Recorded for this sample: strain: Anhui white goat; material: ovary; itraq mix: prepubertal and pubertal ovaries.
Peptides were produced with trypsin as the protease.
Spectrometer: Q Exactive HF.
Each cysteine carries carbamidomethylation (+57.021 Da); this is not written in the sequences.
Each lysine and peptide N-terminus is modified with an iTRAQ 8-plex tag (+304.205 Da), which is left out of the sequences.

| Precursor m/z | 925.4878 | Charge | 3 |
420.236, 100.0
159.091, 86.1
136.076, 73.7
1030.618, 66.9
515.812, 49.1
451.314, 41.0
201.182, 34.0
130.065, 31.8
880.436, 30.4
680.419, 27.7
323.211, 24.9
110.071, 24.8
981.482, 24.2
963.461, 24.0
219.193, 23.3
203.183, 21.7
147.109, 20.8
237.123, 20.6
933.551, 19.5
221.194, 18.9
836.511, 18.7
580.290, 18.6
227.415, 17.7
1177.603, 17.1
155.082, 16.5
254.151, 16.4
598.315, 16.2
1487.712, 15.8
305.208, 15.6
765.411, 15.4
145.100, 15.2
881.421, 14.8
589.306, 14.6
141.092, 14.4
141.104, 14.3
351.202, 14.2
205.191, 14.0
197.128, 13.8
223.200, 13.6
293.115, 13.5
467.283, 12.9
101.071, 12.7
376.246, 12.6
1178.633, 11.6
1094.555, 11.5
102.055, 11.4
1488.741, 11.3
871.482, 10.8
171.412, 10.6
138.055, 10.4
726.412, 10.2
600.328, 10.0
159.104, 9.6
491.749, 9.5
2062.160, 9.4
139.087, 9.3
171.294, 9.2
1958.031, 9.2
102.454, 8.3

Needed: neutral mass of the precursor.
First m/z − 1.00728, then × 3: 2773.442 Da.

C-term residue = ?
Lysine, i.e. K.

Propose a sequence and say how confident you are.
DPTFDTITYEWAPPGVTQK (99%)

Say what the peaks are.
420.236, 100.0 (b1)
159.091, 86.1 (W immonium)
136.076, 73.7 (Y immonium)
1030.618, 66.9 (y7)
515.812, 49.1 (y7^2+)
451.314, 41.0 (y1)
201.182, 34.0 (?)
130.065, 31.8 (?)
880.436, 30.4 (b5)
680.419, 27.7 (y3)
323.211, 24.9 (?)
110.071, 24.8 (?)
981.482, 24.2 (b6)
963.461, 24.0 (b6-H2O)
219.193, 23.3 (?)
203.183, 21.7 (?)
147.109, 20.8 (?)
237.123, 20.6 (?)
933.551, 19.5 (y6)
221.194, 18.9 (?)
836.511, 18.7 (y5)
580.290, 18.6 (?)
227.415, 17.7 (?)
1177.603, 17.1 (b8-H2O)
155.082, 16.5 (int(PG))
254.151, 16.4 (int(PGV))
598.315, 16.2 (?)
1487.712, 15.8 (b10)
305.208, 15.6 (?)
765.411, 15.4 (b4)
145.100, 15.2 (?)
881.421, 14.8 (?)
589.306, 14.6 (?)
141.092, 14.4 (?)
141.104, 14.3 (?)
351.202, 14.2 (int(PPGV))
205.191, 14.0 (?)
197.128, 13.8 (?)
223.200, 13.6 (?)
293.115, 13.5 (?)
467.283, 12.9 (y6^2+)
101.071, 12.7 (Q immonium)
376.246, 12.6 (?)
1178.633, 11.6 (?)
1094.555, 11.5 (b7)
102.055, 11.4 (E immonium)
1488.741, 11.3 (?)
871.482, 10.8 (?)
171.412, 10.6 (?)
138.055, 10.4 (?)
726.412, 10.2 (?)
600.328, 10.0 (b3-H2O)
159.104, 9.6 (?)
491.749, 9.5 (?)
2062.160, 9.4 (?)
139.087, 9.3 (?)
171.294, 9.2 (?)
1958.031, 9.2 (?)
102.454, 8.3 (?)

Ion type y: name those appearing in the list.
y1, y3, y5, y6 and y7.